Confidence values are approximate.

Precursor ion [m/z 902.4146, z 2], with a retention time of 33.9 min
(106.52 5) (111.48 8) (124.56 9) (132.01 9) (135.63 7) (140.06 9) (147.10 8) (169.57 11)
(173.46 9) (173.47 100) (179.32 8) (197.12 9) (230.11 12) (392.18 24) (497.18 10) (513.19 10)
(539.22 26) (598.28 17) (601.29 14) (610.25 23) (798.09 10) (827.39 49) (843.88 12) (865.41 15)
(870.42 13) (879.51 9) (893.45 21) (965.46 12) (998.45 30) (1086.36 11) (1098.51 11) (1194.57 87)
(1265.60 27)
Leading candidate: DYLM[Oxidation]APVGNPEGADKPN
Est. probability: 90%
Could also be: none found
Mods: oxidation on M4 | Monoisotopic mass: 1802.8145 Da | Backbone bonds with an ion: 7 of 16
Annotation: y(2) at 230.11 | b(3) at 392.18 | b(4) at 539.22 | int. PEGADK at 598.28 | y(6) at 601.29 | b(5) at 610.25 | y(8) at 827.39 | prec-CH4SO^2 at 870.42 | y(10) at 998.45 | y(12) at 1194.57 | y(13) at 1265.60

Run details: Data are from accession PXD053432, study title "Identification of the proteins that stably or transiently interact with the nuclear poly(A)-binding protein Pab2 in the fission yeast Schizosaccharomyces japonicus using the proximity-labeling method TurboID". In terms of species, the sample is from Schizosaccharomyces japonicus. The sample: material: vegetative cells; genotype: Pab2-TurboID fusion; treatment: bait: Pab2-TurboID proximity labeling; extract: streptavidin enrichment of biotinylated proteins. For digestion, trypsin was used. Spectra were recorded on Orbitrap Fusion using HCD fragmentation.